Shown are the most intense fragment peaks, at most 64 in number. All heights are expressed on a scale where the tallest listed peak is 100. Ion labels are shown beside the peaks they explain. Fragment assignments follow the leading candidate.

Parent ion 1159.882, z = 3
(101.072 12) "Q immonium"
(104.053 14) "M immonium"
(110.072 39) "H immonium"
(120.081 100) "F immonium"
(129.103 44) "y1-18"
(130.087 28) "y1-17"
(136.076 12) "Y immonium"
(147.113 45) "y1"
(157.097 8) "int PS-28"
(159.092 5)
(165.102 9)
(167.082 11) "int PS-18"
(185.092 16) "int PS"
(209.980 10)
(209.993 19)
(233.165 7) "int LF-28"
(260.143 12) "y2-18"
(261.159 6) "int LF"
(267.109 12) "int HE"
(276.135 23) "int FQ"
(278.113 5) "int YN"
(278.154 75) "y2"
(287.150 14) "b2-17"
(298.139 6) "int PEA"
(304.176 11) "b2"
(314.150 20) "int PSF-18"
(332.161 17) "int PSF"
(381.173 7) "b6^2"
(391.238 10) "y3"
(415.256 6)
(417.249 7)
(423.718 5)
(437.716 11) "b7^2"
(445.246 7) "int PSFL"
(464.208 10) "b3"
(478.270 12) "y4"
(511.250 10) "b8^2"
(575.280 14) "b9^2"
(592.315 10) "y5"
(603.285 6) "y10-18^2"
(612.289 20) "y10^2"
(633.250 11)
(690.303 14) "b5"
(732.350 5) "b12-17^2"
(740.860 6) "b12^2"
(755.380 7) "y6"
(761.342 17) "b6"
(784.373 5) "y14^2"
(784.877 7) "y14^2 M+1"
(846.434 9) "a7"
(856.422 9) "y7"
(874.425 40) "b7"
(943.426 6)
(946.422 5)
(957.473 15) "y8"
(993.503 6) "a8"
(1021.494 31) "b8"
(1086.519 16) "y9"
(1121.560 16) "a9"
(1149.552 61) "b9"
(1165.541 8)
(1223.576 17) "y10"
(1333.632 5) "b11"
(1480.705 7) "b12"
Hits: {"FRC[+57.0215]PEALFQPSFLGMESSGIHETTYNSIMK": "99%"}
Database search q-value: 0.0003; Residues whose order the peaks leave open: F1-R2, P4-E5, P10-S11, L13-E16, S17-I20

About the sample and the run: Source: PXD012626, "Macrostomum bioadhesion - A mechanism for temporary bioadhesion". The sample was obtained from Macrostomum lignano. Digestion: trypsin. For these measurements the instrument was Q Exactive and fragmentation was done by HCD.